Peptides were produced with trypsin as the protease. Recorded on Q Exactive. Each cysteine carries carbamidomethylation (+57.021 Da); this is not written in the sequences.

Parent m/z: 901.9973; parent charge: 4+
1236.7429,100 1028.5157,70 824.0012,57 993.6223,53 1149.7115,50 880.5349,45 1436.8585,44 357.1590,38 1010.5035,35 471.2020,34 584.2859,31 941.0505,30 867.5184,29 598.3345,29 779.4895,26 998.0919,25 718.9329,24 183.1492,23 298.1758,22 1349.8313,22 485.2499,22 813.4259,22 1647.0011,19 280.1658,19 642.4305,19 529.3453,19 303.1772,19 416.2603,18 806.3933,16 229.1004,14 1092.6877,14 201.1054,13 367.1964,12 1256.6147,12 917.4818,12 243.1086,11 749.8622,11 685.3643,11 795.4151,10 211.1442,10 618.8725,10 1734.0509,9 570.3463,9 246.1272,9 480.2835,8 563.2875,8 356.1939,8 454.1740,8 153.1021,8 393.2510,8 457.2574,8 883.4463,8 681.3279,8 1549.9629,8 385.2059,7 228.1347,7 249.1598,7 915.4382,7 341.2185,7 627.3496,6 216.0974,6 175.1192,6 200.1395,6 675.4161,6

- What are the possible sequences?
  {"LYAHLSQSQPMQNLLFSPISISGVLTHLLLGAR": "99%"}

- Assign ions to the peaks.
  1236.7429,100 [y12] 1028.5157,70 [b9] 824.0012,57 [y16++] 993.6223,53 [y9] 1149.7115,50 [y11] 880.5349,45 [y8] 1436.8585,44 [y14] 357.1590,38 [int(QPM)] 1010.5035,35 [b9-H2O] 471.2020,34 [int(PMQN)] 584.2859,31 [int(PMQNL)] 941.0505,30 [y18++] 867.5184,29 [y17++] 598.3345,29 [b5] 779.4895,26 [y7] 998.0919,25 [?] 718.9329,24 [y14++] 183.1492,23 [int(PI-CO)] 298.1758,22 [int(SPI)] 1349.8313,22 [y13] 485.2499,22 [b4] 813.4259,22 [b7] 1647.0011,19 [y16] 280.1658,19 [int(SPI-H2O)] 642.4305,19 [y6] 529.3453,19 [y5] 303.1772,19 [y3] 416.2603,18 [y4] 806.3933,16 [b14++] 229.1004,14 [int(PM)] 1092.6877,14 [y10] 201.1054,13 [int(PM-CO)] 367.1964,12 [?] 1256.6147,12 [b11] 917.4818,12 [?] 243.1086,11 [int(QN)] 749.8622,11 [b13++] 685.3643,11 [b6] 795.4151,10 [b7-H2O] 211.1442,10 [int(PI)] 618.8725,10 [y12++] 1734.0509,9 [?] 570.3463,9 [?] 246.1272,9 [?] 480.2835,8 [?] 563.2875,8 [b10++] 356.1939,8 [int(QNL)] 454.1740,8 [?] 153.1021,8 [?] 393.2510,8 [?] 457.2574,8 [a4] 883.4463,8 [?] 681.3279,8 [?] 1549.9629,8 [?] 385.2059,7 [int(SPIS)] 228.1347,7 [int(NL)] 249.1598,7 [a2] 915.4382,7 [?] 341.2185,7 [int(NLL)] 627.3496,6 [?] 216.0974,6 [int(SQ)] 175.1192,6 [y1] 200.1395,6 [int(NL-CO)] 675.4161,6 [y13++]

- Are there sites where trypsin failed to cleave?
  None present.

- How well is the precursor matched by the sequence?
  The calculated m/z equals 901.9973; accordingly, the error equals 0.0 ppm.

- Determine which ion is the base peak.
  The ion y12 gives the peak at m/z 1236.7429; it corresponds to the last 12 residues (SGVLTHLLLGAR), charge 1+.

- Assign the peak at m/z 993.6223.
  The annotation at m/z 993.6223 is y9, which stands for the last 9 residues (LTHLLLGAR), charge 1+.